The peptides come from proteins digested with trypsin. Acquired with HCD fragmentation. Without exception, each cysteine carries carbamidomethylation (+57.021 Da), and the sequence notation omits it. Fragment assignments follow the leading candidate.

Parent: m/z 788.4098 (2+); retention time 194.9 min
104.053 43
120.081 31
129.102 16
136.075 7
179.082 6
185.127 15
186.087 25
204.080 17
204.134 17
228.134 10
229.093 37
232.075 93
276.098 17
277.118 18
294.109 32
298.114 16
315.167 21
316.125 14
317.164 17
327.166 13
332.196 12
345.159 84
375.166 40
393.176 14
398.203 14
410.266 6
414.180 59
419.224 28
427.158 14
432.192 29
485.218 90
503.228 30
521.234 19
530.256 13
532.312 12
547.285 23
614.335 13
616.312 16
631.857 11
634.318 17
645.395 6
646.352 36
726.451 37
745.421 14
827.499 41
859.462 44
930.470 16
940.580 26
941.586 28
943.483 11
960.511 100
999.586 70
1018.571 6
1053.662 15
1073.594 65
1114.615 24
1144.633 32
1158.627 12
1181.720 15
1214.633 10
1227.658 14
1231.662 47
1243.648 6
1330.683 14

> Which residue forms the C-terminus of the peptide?
Lysine, K.

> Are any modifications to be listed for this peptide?
Yes, this peptide has carbamylation on the N-terminus.

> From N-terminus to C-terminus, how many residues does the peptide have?
15 residues in total.

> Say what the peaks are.
  104.053 M immonium
  129.102 y1-H2O
  185.127 int AI
  204.080 a2
  204.134 y2
  228.134 int VQ
  232.075 b2
  315.167 int TNV
  317.164 a3
  345.159 b3
  414.180 b4-H2O
  419.224 y4
  432.192 b4
  485.218 b5-H2O
  503.228 b5
  530.256 y5-NH3
  547.285 y5
  616.312 b6
  646.352 y6
  745.421 y7
  859.462 y8
  930.470 b9
  943.483 y9-NH3
  960.511 y9
  1073.594 y10
  1144.633 y11
  1214.633 y12-NH3
  1231.662 y12

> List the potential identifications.
[Carbamyl]-GMLSAITNVVQNTGK (prob. 0.99)

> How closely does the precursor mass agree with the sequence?
From the calculated m/z, 788.4116, an error of -2.3 ppm follows.

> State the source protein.
Protein NOXP20 (FAM114A1, Q8IWE2), residues 207 to 221.

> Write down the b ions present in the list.
b2, b3, b4, b5, b6 and b9.